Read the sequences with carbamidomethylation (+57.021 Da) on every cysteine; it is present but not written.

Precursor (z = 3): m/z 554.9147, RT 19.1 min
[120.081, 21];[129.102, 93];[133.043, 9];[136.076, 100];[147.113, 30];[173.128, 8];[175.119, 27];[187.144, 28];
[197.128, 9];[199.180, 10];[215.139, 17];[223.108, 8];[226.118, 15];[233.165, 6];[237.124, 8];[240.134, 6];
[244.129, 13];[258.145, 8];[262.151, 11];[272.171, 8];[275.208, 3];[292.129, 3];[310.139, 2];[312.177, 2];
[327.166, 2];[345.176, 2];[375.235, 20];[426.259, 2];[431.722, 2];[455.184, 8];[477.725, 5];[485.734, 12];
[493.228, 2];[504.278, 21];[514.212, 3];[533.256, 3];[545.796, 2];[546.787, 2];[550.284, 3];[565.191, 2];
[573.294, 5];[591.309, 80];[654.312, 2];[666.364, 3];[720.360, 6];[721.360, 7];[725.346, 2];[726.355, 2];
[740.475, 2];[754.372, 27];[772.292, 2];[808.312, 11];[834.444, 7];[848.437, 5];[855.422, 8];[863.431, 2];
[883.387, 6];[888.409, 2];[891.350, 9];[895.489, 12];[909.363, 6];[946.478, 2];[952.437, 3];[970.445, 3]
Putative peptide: DKTSTCDTYSELSR
Posterior probability: 99%
Formula: C66H107N19O29S
Mass error: +1.2 ppm
Protein match: VWFD domain-containing protein (A0A8C2NQE2)
Protein positions: 232-245
Residues the ladder does not order: D1-K2, S4-T5
Ions assigned: immonium C(cam) 133.043; immonium Y 136.076; y1 175.119; b2-H2O 226.118; b2 244.129; y2 262.151; b3-H2O 327.166; b3 345.176; y3 375.235; b8^2 455.184; int(YSEL) 493.228; y4 504.278; b5 533.256; y5-H2O 573.294; y5 591.309; y6 754.372; b7 808.312; y7 855.422; b8-H2O 891.350; b8 909.363; y8-H2O 952.437; y8 970.445

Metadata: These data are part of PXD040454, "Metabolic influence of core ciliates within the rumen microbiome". The biological material was derived from Capra hircus. Conditions of this sample: material: rumen fluid. The enzyme used for digestion was trypsin. The instrument in this experiment was Q Exactive HF.